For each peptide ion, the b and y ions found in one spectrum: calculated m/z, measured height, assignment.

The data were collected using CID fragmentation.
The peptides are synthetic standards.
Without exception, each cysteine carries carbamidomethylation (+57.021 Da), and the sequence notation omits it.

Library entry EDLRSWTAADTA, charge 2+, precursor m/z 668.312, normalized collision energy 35
191.103	2	y2
306.130	8	y3
358.161	2	b3
377.167	4	y4
444.714	1	b7^2
448.204	9	y5
480.233	4	b8^2
514.262	10	b4
515.751	7	b9^2
546.278	3	y10^2
549.251	28	y6
573.265	23	b10^2
601.294	15	b5
603.791	7	y11^2
623.789	100	b11^2
735.331	4	y7
787.373	20	b6
822.363	5	y8
888.421	25	b7
959.458	29	b8
978.464	3	y9
1030.495	39	b9
1091.548	3	y10
1145.522	24	b10

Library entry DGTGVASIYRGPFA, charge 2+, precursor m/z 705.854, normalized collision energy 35
237.123	3	y2
274.103	4	b3
331.125	4	b4
334.176	7	y3
391.198	35	y4
412.227	18	y7^2
430.193	21	b5
455.743	3	y8^2
491.261	3	y9^2
501.230	17	b6
510.759	1	b10^2
539.270	1	b11^2
540.795	3	y10^2
547.299	41	y5
569.306	5	y11^2
587.796	5	b12^2
588.262	12	b7
619.830	8	y12^2
648.341	12	y13^2
661.330	37	b13^2
710.362	50	y6
823.446	33	y7
864.410	13	b9
910.478	75	y8
981.515	100	y9
1020.511	68	b10
1077.532	12	b11
1080.584	8	y10
1137.605	7	y11
1174.585	1	b12

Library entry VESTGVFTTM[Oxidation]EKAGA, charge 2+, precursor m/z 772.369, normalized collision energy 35
229.118	4	b2
316.150	6	b3
346.208	8	y4
412.695	2	y8^2
417.198	2	b4
474.219	5	b5
475.251	13	y5
486.229	2	y9^2
564.274	4	y11^2
573.288	21	b6
614.798	6	y12^2
622.286	20	y6
658.314	48	y13^2
663.816	10	b12^2
699.334	65	b13^2
720.356	14	b7
722.835	12	y14^2
723.334	35	y7
727.845	21	b14^2
821.404	5	b8
824.382	49	y8
922.452	4	b9
971.450	100	y9
1069.487	5	b10
1070.519	13	y10
1127.540	22	y11
1198.530	8	b11
1228.588	11	y12
1315.620	13	y13
1326.625	10	b12
1397.662	8	b13

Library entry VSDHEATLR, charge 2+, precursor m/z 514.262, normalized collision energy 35
175.119	5	y1
187.108	4	b2
288.203	2	y2
302.135	2	b3
363.698	69	y6^2
370.664	2	b7^2
389.251	15	y3
421.212	44	y7^2
427.206	4	b8^2
439.194	18	b4
460.288	45	y4
464.728	100	y8^2
568.236	13	b5
589.330	40	y5
639.273	4	b6
726.389	9	y6
841.416	13	y7
853.405	4	b8
928.448	5	y8

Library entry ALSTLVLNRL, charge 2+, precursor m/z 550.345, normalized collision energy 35
185.128	2	b2
288.203	3	y2
373.208	1	b4
402.246	15	y3
458.285	6	y8^2
484.798	100	b9^2
486.292	19	b5
514.827	2	y9^2
515.330	19	y4
585.361	10	b6
614.398	25	y5
698.445	8	b7
727.482	4	y6
812.488	1	b8
828.530	3	y7
915.562	6	y8
968.589	8	b9

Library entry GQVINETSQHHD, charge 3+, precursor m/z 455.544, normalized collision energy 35
186.087	25	b2
268.614	1	y4^2
285.156	11	b3
362.654	3	y6^2
398.240	1	b4
484.197	17	y8^2
540.739	100	y9^2
590.273	73	y10^2